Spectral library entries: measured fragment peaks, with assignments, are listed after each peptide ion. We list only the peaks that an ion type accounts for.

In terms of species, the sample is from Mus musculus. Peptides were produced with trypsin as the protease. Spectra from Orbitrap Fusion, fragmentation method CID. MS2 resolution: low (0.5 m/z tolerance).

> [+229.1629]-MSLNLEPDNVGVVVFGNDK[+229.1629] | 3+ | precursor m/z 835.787
376.36|8 y1
561.48|8 b3
582.43|13 y9²⁺
605.57|25 y3
662.58|92 y4
672.01|76 b10²⁺
700.42|36 b11²⁺
750.03|79 b12²⁺
788.63|14 b5
795.14|25 y13²⁺
799.57|100 b13²⁺
809.59|53 y5
830.05|31 parent-H2O³⁺
849.02|85 b14²⁺
859.79|7 y14²⁺
908.47|31 y6
917.62|78 b6
918.64|8 b6 isotope
922.66|51 b15²⁺
950.97|15 b16²⁺
1007.77|32 y7
1008.75|7 y7 isotope
1163.74|22 y9
1243.77|7 b9
1342.80|14 b10
1399.87|8 b11
1498.99|14 b12
1598.10|8 b13
Match probability: 99%

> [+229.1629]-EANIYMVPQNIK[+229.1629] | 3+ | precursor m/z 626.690
376.46|14 y1
377.33|2 y1 isotope
410.97|9 b5²⁺
414.99|100 y5²⁺
464.47|3 y6²⁺
476.59|26 b6²⁺
489.54|4 y2
526.04|60 b7²⁺
586.58|4 y3-NH3
603.62|7 y3
604.56|3 y3 isotope
611.59|2 y8²⁺
695.71|4 b10²⁺
752.19|28 b11²⁺
820.60|9 b5
821.67|2 b5 isotope
828.69|49 y5
829.62|29 y5 isotope
951.58|21 b6
952.59|9 b6 isotope
1050.68|37 b7
1051.65|25 b7 isotope
Match probability: 99%

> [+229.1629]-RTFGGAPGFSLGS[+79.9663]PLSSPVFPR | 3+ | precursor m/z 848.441
604.61|3 b10²⁺
661.15|3 b11²⁺
702.56|2 y6
724.26|38 b13-H3PO4²⁺
789.63|4 y7
790.70|2 y7 isotope
816.18|100 parent-H3PO4³⁺
819.59|3 b6
820.50|2 b6 isotope
821.66|2 b14²⁺
912.70|2 b16-H2O²⁺
999.69|15 y9
1000.74|7 y9 isotope
Match probability: 98%